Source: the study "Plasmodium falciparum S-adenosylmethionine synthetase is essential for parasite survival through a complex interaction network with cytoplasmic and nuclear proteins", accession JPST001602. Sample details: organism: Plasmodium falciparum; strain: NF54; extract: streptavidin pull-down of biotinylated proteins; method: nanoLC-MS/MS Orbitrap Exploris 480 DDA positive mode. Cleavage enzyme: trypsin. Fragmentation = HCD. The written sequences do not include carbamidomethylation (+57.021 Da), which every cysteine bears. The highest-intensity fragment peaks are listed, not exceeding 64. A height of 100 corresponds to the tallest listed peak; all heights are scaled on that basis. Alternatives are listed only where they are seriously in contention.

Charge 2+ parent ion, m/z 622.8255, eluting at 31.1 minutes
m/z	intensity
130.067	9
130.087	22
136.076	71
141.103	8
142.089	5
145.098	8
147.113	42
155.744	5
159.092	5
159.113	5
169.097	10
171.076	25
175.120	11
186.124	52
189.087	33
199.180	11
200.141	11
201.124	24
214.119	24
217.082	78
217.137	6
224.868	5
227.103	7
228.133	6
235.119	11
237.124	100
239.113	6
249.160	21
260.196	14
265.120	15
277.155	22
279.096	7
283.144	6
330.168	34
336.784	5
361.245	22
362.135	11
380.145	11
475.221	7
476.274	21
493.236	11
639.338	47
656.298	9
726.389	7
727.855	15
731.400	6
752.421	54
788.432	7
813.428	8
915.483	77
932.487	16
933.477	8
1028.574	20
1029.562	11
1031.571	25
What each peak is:
130.087 → y1-NH3
136.076 → immonium Y
147.113 → y1
189.087 → a2
217.082 → b2
249.160 → internal IY-CO
260.196 → y2
277.155 → internal IY
279.096 → internal YD
330.168 → b3
361.245 → y3
362.135 → internal YDT-H2O
380.145 → internal YDT
475.221 → b4-H2O
476.274 → y4
493.236 → b4
639.338 → y5
752.421 → y6
915.483 → y7
1028.574 → y8
First choice: TDIYIYDTLK (firm)
Monoisotopic mass: 1243.6336 Da; Error: +2.3 ppm; Matched intensity: 56%; Bond coverage: 8 of 9; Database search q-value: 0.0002; Residues whose order the peaks leave open: T1-D2